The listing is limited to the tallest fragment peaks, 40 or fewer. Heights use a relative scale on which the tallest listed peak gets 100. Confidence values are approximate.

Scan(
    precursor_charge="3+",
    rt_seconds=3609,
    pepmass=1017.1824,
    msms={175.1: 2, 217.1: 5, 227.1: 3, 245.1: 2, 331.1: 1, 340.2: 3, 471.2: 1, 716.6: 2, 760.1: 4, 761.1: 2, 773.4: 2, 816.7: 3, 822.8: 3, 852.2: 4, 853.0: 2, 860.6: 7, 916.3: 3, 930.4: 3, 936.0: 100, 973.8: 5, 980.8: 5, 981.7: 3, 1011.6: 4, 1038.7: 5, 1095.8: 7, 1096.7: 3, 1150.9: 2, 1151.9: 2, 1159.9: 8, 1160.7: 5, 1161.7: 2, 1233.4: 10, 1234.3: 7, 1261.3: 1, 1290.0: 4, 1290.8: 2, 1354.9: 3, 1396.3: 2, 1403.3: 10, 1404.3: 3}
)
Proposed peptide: MLPELFQDDEKAISPTSATSSGRTPLTR with an M+1 precursor (confidence 50%); else MLPELFQ(+0.98)DDEKAISPTSATSSGRTPLTR (confidence 5%); else something else (confidence 45%)
Precursor neutral mass: 3048.525 Da (M+1 peak)
Assigned peaks (top candidate):
y1: 175.1
a2: 217.1
b2-H2O: 227.1
b2: 245.1
b4: 471.2
y15^2: 760.1
y17^2: 852.2
y18^2: 916.3
y19^2: 980.8
y21^2: 1095.8
y22^2: 1159.9
y23^2 or y12: 1233.4
y24^2: 1290.0

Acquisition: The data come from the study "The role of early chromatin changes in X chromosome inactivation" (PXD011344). Sample organism: Mus musculus. Sample details: strain: TX1072 female embryonic stem cell line or derived clone; material: embryonic stem cell nuclear extract; extract: anti-FLAG immunoprecipitation, on-bead digest. Digest: trypsin. Data were collected with HCD fragmentation on Orbitrap Fusion. Fragments were measured at unit resolution, so match them within 0.5 m/z.